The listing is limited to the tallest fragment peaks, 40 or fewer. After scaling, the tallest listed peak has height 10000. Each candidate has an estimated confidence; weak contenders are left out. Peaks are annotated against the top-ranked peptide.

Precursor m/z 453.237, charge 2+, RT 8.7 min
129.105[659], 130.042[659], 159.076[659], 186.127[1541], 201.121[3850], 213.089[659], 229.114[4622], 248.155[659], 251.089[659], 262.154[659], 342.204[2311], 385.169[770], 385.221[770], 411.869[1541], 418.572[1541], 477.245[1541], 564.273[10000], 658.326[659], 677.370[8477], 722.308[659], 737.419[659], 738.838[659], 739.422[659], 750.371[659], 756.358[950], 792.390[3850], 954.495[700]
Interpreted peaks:
* 262.154 = y2 +SR
* 477.245 = y4 +SQ
* 564.273 = y5 +S
* 677.370 = y6 +L
* 792.390 = y7 +D
* 229.114 = b2 +LD
* 342.204 = b3 +L
* 201.121 = a2
Best hit: LDLSSQSR (confident, 99%)
Molecular formula: C36H64N12O15
Calculated mass: 904.4614 Da
Intensity explained: 69%
Bond coverage: 5 of 7
Measured neutral mass: 904.459 Da

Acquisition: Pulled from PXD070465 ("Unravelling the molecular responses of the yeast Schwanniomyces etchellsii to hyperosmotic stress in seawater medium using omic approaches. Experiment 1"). Recorded for this sample: organism: Schwanniomyces etchellsii; strain: CECT 11406; material: yeast cells. The digest was prepared with trypsin. These spectra were measured on TripleTOF 6600+.